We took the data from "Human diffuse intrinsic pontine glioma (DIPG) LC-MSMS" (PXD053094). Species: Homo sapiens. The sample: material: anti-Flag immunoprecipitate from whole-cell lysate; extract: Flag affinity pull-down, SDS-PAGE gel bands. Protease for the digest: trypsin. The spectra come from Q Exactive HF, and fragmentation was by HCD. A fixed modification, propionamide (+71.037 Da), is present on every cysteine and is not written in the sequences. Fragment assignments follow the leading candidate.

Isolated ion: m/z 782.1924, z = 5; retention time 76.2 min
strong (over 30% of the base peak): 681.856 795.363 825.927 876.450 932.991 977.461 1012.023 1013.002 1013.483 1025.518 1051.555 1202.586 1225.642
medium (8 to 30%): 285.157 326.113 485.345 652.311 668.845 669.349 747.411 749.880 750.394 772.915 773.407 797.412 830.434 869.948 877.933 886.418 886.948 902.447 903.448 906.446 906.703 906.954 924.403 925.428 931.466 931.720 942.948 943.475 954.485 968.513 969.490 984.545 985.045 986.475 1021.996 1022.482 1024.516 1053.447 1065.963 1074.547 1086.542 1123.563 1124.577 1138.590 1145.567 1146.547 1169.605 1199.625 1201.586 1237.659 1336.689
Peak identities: y(4) (485.345) | y(9) (1086.542) | y(10) +L (1199.625) | y(11) +H (1336.689) | y(11)^2 (668.845) | y(14)^2 +GTV (797.412) | y(15)^2 +G (825.927) | y(16)^2 +T (876.450) | y(17)^2 +L (932.991) | y(18)^2 +A (968.513) | y(19)^2 +S (1012.023) | y(22)^2 +SDI (1169.605) | b(3) +ANV (285.157) | b(16)^2 (886.418) | b(17)^2 +I (942.948) | b(18)^2 +S (986.475) | b(19)^2 +A (1021.996) | b(26)^3 (903.448) | b(29)^3 +LDE (1022.482) | y(8)-NH3 (954.485) | b(18)-H2O^2 (977.461) | b(19)-NH3^2 (1013.483) | y(11)^2 13C (669.349)
Proposed peptides:
* ANVM[Oxidation]SSQLHSLTHFSDISALTGGTVHLDEDQNPIKK (confidence 90%)
Modified residues: oxidation on M4 | Theoretical neutral mass: 3905.9218 Da | Precursor error: +1.0 ppm | Matched intensity: 42% | Bond coverage: 14 of 35 | Protein's organism: Homo sapiens | Residues whose order the peaks leave open: A1-V3, M4-F14, S15-D16, G23-V25, D28-E29, D30-N32, P33-K36